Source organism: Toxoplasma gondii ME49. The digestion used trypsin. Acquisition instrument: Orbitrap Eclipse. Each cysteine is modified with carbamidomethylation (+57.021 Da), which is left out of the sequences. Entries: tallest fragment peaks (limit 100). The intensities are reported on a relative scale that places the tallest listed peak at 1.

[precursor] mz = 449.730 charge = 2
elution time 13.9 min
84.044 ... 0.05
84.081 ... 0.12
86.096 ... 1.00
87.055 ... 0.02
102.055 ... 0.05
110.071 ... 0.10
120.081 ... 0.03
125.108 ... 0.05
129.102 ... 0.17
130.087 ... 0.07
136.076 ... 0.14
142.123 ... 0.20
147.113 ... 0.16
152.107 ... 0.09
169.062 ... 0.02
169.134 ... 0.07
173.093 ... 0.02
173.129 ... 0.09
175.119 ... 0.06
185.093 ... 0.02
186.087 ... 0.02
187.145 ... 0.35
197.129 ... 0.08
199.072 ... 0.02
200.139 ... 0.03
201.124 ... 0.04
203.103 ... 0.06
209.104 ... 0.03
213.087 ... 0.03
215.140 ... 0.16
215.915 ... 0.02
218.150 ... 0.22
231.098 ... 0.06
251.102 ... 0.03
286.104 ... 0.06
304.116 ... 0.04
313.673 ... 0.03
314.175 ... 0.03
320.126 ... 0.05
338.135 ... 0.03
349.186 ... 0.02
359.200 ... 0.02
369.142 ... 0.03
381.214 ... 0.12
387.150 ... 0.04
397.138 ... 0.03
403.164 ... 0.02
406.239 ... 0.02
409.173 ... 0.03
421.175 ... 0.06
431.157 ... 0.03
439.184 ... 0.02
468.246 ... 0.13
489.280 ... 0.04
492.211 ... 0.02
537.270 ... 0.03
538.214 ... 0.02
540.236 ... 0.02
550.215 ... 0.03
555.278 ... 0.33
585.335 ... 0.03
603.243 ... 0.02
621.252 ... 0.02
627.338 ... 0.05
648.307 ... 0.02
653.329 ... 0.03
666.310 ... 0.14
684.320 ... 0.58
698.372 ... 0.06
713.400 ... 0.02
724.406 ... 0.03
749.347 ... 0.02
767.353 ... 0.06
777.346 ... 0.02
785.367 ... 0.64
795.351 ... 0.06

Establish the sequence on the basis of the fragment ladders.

Precursor m/z = 449.730, charge = 2+, neutral mass = 897.445 Da.

With water plus a proton (19.018) as the starting point, the y ladder from the C-terminus reads:
y1 147.113: +128.095 = K
y2 218.150: +71.037 = A
y3 381.214: +163.064 = Y
y4 468.246: +87.032 = S
y5 555.278: +87.032 = S
y6 684.320: +129.042 = E
y7 785.367: +101.047 = T
Mass difference, last y ion to MH+: 113.09 = L/I

LTESSYAK, calculated mass 897.444 Da, is the peptide that was matched. These steps cannot tell L from I.

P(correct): 0.99
Annotated peaks: 86.096 imm. L/I | 785.367 y7 | 684.320 y6 | 187.145 a2 | 555.278 y5 | 218.150 y2 | 129.102 y1-18 | 147.113 y1 | 215.140 b2 | 666.310 y6-18 | 136.076 imm. Y | 468.246 y4 | 84.081 imm. K-17 | 381.214 y3 | 197.129 b2-18 | 130.087 y1-17 | 286.104 int. ESS-18 | 231.098 int. TE | 767.353 y7-18 | 203.103 int. TE-28 | 84.044 imm. E-18 | 102.055 imm. E | 320.126 int. SSY-18 | 201.124 y2-17 | 304.116 int. ESS | 200.139 y2-18 | 338.135 int. SSY | 213.087 int. TE-18 | 409.173 int. SSYA | 251.102 int. SY | 537.270 y5-18